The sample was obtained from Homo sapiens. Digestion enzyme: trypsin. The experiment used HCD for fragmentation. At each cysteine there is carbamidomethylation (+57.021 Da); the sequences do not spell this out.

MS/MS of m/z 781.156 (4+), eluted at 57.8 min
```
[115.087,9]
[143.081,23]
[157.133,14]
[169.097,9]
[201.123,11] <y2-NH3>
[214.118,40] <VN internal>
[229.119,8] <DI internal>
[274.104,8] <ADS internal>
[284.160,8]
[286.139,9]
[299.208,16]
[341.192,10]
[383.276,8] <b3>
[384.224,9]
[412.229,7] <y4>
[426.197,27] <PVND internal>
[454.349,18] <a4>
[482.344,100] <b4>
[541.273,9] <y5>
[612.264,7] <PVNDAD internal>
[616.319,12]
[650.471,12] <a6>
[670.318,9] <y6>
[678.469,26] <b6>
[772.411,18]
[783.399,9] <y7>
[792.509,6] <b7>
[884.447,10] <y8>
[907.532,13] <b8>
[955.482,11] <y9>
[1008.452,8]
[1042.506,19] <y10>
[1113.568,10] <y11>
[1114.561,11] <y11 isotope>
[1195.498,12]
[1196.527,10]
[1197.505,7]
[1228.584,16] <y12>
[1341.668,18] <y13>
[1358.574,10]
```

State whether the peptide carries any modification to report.
Nope.

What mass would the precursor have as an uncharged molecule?
3120.595 Da, obtained as 4 × (m/z − 1.00728).

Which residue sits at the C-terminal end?
That is lysine (K).

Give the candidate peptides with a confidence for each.
RLLVPVNDADSADISTLLDASATLEEGHAK
Confidence: 0.99
Next best: nothing close

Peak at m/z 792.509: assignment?
Identity of m/z 792.509: b7 - the first 7 residues (RLLVPVN), charge 1+.

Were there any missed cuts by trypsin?
Missed after R1; count 1.